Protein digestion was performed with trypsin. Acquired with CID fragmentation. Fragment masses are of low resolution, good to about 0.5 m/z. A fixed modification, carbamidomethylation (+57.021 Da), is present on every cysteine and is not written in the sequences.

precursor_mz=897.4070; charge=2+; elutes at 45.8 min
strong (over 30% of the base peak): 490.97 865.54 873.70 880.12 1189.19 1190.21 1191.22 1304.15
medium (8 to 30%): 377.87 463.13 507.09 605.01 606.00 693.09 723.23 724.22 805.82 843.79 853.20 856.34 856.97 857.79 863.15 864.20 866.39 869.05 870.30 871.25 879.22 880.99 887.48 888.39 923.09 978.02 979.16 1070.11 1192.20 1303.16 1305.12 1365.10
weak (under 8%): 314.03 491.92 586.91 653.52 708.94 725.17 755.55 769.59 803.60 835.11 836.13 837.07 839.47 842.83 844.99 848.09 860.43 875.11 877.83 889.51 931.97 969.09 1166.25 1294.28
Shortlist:
  TM[Oxidation]EINPDNGIM[Oxidation]EELR (fairly confident)
Mods: oxidation on M2 and oxidation on M11
Explained intensity: 22%
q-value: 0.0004
Neutral mass: 1792.799 Da
Fragment assignments: 1189.19 is y(10); 490.97 is b(4); 605.01 is b(5); 863.15 is y(7); 888.39 is precursor-H2O^2+; 693.09 is y(5); 377.87 is b(3); 606.00 is b(5) isotope; 864.20 is y(7) isotope; 491.92 is b(4) isotope; 586.91 is b(5)-H2O